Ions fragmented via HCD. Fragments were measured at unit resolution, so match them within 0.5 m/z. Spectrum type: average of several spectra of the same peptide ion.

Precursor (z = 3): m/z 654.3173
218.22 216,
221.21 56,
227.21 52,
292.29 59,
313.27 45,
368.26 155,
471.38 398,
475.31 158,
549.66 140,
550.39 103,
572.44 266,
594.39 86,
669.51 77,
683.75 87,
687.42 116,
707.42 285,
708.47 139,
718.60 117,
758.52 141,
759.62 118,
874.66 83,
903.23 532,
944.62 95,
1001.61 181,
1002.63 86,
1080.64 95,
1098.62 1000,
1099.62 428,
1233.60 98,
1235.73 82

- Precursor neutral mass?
  1959.930 Da, found by subtracting 1.00728 from the m/z and multiplying the difference by 3.

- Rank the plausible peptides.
  GVGFYAMHPGWADTPGVAK
Estimated probability: 99%
Also possible: none

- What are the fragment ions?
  {"y11": 1098.62, "y17 2+": 903.23, "y11 iso1": 1099.62, "y5": 471.38, "y6": 572.44, "y2": 218.22, "y10": 1001.61, "y8": 758.52, "y11 2+": 549.66, "y7": 687.42, "y9": 944.62, "y11-H2O": 1080.64, "y13 2+": 683.75, "y10 iso1": 1002.63, "y16 2+": 874.66, "y12": 1235.73, "y7-H2O": 669.51, "y5-H2O 2+": 227.21}

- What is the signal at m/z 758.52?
  The ion observed at m/z 758.52 is y8. It represents the last 8 residues (ADTPGVAK), charge 1+.

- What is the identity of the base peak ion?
  The ion observed at m/z 1098.62 is y11. It represents the last 11 residues (PGWADTPGVAK), charge 1+.

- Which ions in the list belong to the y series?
  y2, y5, y6, y7, y8, y9, y10, y11, y12, y13, y16 and y17.